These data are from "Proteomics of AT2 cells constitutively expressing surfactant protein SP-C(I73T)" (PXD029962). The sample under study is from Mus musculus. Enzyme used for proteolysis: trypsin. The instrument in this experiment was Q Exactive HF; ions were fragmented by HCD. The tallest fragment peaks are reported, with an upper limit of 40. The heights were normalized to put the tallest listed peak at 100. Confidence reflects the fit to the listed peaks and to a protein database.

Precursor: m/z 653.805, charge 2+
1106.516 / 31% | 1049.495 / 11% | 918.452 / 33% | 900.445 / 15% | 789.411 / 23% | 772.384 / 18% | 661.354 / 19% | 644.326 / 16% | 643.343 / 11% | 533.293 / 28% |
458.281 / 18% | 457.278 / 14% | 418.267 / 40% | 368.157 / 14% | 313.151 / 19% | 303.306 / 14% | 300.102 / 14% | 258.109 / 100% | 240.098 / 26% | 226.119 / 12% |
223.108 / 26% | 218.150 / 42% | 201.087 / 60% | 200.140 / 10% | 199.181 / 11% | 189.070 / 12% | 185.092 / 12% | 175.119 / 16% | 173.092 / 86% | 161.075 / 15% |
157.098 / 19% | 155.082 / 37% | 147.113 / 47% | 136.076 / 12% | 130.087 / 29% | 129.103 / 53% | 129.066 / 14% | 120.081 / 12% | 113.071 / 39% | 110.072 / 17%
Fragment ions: 147.113 (y(1) +K), 218.150 (y(2) +A), 418.267 (y(4) +SL), 533.293 (y(5) +D), 661.354 (y(6) +Q), 789.411 (y(7) +Q), 918.452 (y(8) +E), 1049.495 (y(9) +M), 1106.516 (y(10) +G), 201.087 (b(2) +AE), 258.109 (b(3) +G), 129.103 (y(1)-H2O), 130.087 (y(1)-NH3), 200.140 (y(2)-H2O), 643.343 (y(6)-H2O), 644.326 (y(6)-NH3), 772.384 (y(7)-NH3), 900.445 (y(8)-H2O), 240.098 (b(3)-H2O), 173.092 (a(2)), 161.075 (int(GM-CO)), 189.070 (int(GM))
Likeliest peptide: AEGMEQQDSLAK, probability 0.99
Mods: none
Molecular formula: C52H87N15O22S
Calculated mass: 1305.5871 Da
Explained intensity: 69%
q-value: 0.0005
Species: Mus musculus
Precursor neutral mass: 1305.595 Da
Residues whose order the peaks leave open: A1-E2, S9-L10